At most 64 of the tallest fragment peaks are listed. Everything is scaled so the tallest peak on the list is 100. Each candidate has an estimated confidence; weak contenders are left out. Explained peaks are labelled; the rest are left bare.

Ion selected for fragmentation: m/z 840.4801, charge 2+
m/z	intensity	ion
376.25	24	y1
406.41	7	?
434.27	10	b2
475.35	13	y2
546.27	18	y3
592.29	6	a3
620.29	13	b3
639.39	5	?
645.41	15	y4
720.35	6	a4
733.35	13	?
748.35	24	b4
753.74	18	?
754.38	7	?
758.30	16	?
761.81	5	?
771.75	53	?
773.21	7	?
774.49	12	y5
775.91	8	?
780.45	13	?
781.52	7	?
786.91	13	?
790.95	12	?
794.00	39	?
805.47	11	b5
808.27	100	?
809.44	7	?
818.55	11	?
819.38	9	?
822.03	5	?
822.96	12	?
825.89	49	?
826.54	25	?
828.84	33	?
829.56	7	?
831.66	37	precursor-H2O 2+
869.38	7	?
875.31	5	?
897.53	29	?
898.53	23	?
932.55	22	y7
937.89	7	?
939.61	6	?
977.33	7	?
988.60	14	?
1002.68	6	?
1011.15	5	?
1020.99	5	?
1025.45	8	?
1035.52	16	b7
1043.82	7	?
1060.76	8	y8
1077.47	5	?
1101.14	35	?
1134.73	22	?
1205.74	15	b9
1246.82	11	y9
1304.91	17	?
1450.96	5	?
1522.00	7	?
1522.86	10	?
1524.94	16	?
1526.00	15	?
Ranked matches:
* [TMT6plex]-GFWQGTEVAVK[TMT6plex] (99%)
PTMs: a TMT 6/10/11-plex tag on the N-terminus and a TMT 6/10/11-plex tag on K11; Elemental formula: C73[13C]8H124N16[15N]2O20; Calculated mass: 1678.9448 Da; Share of listed intensity explained: 26%; Source protein: Uncharacterized protein (PAPYR_837, A0ABQ8UUL2); Location: 1222-1232; Taxon: Paratrimastix pyriformis; Measured neutral mass: 1678.946 Da

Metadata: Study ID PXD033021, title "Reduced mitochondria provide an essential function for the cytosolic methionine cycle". The biological material was derived from Paratrimastix pyriformis. Experimental condition: material: cells; tmt channels: differential centrifugation subcellular fractions (LOPIT). Cleavage enzyme: trypsin. Fragment spectra were generated by CID and measured on Orbitrap Fusion. Fragment masses are of low resolution, good to about 0.5 m/z.